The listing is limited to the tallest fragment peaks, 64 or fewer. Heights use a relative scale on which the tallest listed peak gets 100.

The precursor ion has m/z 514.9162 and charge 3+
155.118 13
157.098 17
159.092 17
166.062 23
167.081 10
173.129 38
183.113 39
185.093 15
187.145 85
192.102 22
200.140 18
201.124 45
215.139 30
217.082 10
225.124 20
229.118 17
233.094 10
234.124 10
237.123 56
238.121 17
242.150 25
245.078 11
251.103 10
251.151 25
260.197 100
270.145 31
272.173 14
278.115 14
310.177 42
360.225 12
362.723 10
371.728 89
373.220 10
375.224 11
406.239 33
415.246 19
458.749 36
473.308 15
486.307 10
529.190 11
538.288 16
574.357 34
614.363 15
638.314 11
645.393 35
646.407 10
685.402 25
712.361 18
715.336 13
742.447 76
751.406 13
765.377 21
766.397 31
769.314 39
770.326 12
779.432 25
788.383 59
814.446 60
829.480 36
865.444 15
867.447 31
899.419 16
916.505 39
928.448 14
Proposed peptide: LDEEKNEDIFYK
Posterior probability: 0.90
PTMs: none; Bond coverage: 4 of 11; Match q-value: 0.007; Measured neutral mass: 1541.727 Da
Peak identities:
  201.124 a2+
  229.118 b2+
  310.177 y2+
  715.336 y11++
  928.448 y7+

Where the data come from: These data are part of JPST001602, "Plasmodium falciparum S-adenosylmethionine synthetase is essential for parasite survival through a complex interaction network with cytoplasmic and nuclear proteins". Sample conditions: organism: Plasmodium falciparum; strain: NF54; extract: streptavidin pull-down of biotinylated proteins; method: nanoLC-MS/MS Orbitrap Exploris 480 DDA positive mode. Digestion enzyme: trypsin. Method used for fragmentation: HCD.